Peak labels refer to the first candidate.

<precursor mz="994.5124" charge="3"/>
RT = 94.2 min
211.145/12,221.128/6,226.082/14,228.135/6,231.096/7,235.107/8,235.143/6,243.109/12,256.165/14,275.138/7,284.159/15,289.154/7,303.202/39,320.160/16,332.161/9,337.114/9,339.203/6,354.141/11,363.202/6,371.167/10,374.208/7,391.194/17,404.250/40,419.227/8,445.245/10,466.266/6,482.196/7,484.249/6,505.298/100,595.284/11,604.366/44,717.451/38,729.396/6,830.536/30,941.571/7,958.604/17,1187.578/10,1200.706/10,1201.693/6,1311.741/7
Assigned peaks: y3 (303.202), y4 (404.250), y5 (505.298), y6 (604.366), y7 (717.451), y8 (830.536), b3 (256.165), b4 (419.227), y9-NH3 (941.571), b8-H2O (729.396), b12-H2O (1187.578), internal LN (228.135), internal ET (231.096), internal YA (235.107), internal QN (243.109), internal GVY (320.160), internal QNQ (371.167), internal NQQL (484.249)
Hits:
1) VGVYAGSLNNETFTEAQNQQLLVTTVGK | very likely, 90%
Modified residues: none
Chemical formula: C130H209N35O45
Monoisotopic mass: 2980.5142 Da
Precursor mass error: +0.4 ppm
Taxon: Priestia megaterium
Observed mass: 2980.515 Da

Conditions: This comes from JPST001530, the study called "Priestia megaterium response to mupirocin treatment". Sample origin: Priestia megaterium NBRC 15308 = ATCC 14581. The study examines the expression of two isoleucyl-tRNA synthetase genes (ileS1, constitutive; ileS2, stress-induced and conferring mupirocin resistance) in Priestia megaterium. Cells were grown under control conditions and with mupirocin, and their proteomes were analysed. Sample conditions: strain: NBRC 15308 (ATCC 14581). Digest: trypsin. These spectra were measured on Q Exactive.